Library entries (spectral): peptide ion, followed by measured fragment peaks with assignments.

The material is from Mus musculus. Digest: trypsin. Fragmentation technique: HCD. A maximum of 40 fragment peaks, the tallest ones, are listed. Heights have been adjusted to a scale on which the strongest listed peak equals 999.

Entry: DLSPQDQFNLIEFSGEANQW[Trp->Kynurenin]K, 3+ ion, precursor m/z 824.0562
102.055	123	imm. E
120.080	946	imm. F
130.086	89	y1-NH3
147.112	172	y1
201.123	999	a2
226.118	192	internal-PQ
229.118	659	b2
243.134	166	internal-IE
249.123	115	?
262.118	89	internal-FN
316.150	299	b3
320.160	89	y2-NH3
337.186	175	y2
341.145	225	internal-PQD
422.202	89	?
448.217	90	y3-NH3
465.244	87	y3
469.203	217	internal-PQDQ
579.287	267	y4
616.271	128	internal-PQDQF
650.324	353	y5
713.287	100	?
730.314	281	internal-PQDQFN
779.367	142	y6
817.348	114	?
826.372	117	?
836.388	767	y7
843.398	342	?
913.403	98	b8-H2O
923.420	738	y8
930.430	199	?
931.421	135	b8
1045.455	204	b9
1070.488	553	y9
1085.523	98	?
1141.522	108	b10-NH3
1158.540	340	b10
1181.519	150	y10-H2O
1199.530	685	y10
1312.616	169	y11
Confidence: highly likely